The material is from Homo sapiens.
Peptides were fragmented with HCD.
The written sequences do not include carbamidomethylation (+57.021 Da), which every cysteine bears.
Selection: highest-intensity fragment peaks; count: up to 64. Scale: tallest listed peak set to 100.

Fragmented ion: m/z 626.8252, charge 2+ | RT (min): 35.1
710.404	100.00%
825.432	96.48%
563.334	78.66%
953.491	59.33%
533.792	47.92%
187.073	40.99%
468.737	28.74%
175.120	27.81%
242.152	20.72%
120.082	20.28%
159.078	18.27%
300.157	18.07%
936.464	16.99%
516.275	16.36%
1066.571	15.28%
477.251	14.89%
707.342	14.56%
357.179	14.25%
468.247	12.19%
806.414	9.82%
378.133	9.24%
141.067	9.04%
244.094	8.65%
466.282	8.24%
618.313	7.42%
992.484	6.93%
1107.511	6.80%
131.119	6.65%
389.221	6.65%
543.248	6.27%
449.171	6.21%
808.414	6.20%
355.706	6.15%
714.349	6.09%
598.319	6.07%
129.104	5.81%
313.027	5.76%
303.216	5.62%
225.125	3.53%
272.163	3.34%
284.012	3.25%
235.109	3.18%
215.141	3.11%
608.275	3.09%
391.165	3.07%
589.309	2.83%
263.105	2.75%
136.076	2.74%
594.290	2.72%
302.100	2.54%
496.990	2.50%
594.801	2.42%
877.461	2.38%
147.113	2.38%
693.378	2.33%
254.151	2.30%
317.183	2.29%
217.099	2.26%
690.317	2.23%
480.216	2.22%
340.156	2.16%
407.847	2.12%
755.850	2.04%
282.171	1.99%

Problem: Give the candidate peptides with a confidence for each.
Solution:
1) GELQDFPYKR: 99%

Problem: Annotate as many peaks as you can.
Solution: 710.40 (y5); 825.43 (y6); 563.33 (y4); 953.49 (y7); 533.79 (y8^2); 187.07 (b2); 468.74 (y7-NH3^2); 175.12 (y1); 242.15 (int(LQ)); 120.08 (immonium F); 159.08 (a2); 300.16 (b3); 936.46 (y7-NH3); 1066.57 (y8); 477.25 (y7^2); 357.18 (int(LQD)); 468.25 (y7-H2O^2); 244.09 (int(QD)); 466.28 (y3); 618.31 (prec-NH3^2); 389.22 (int(PYK)); 543.25 (b5); 355.71 (y5^2); 598.32 (y9^2); 303.22 (y2); 272.16 (a3); 235.11 (int(DF-CO)); 391.17 (int(QDF)); 589.31 (y9-H2O^2); 263.11 (int(DF)); 136.08 (immonium Y); 693.38 (y5-NH3); 690.32 (b6)

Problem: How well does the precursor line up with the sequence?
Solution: m/z calculated: 626.8197. Resulting error: +8.8 ppm.

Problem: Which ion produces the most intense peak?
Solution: m/z 710.404 is y5: the last 5 residues (FPYKR), charge 1+.